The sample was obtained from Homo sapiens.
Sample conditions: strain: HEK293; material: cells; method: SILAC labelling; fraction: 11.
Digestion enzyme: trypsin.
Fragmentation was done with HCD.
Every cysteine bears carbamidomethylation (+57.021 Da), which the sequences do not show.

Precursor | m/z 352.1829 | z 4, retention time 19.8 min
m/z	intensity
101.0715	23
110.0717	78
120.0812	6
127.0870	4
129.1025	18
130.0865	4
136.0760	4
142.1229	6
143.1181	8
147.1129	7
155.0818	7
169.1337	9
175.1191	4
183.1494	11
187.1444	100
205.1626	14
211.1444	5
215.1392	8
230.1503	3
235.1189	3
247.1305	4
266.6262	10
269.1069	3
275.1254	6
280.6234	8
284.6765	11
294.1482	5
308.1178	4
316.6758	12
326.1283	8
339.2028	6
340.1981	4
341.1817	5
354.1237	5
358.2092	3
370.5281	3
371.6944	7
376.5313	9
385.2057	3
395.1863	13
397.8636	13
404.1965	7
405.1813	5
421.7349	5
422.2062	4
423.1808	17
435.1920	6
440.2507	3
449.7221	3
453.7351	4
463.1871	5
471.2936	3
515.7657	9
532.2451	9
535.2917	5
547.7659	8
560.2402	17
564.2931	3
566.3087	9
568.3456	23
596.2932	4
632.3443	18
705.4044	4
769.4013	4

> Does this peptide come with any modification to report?
Yes. What should be reported: oxidation on M11.

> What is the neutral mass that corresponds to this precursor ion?
Subtract 1.00728 from the m/z and multiply the result by 4: 1404.702 Da.

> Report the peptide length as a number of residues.
The peptide is 12 residues long.

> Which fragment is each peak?
147.11  y1
294.15  y2
422.21  y3
535.29  y4
632.34  y5
316.68  y5^2
769.40  y6
385.21  y6^2
453.74  y7^2
547.77  y9^2
596.29  y10^2
397.86  y10^3
215.14  b2
129.10  y1-H2O
130.09  y1-NH3
230.15  y2-CH4SO
358.21  y3-CH4SO
404.20  y3-H2O
405.18  y3-NH3
471.29  y4-CH4SO
568.35  y5-CH4SO
284.68  y5-CH4SO^2
705.40  y6-CH4SO
421.73  y7-CH4SO^2
515.77  y9-CH4SO^2
564.29  y10-CH4SO^2
187.14  a2
127.09  int. PG-CO
155.08  int. PG
183.15  int. LP-CO
211.14  int. LP
235.12  int. HP
247.13  int. HH-CO
269.11  int. MH
275.13  int. HH
326.13  int. GMH
339.20  int. PIQ
423.18  int. PGMH
463.19  int. GMHH
560.24  int. PGMHH
101.07  immonium Q
110.07  immonium H

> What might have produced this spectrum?
TLPGMHHPIQM[Oxidation]K (confident)

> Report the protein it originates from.
CUGBP Elav-like family member 2 (CELF2, O95319), residues 108 to 119.

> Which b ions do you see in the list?
b2.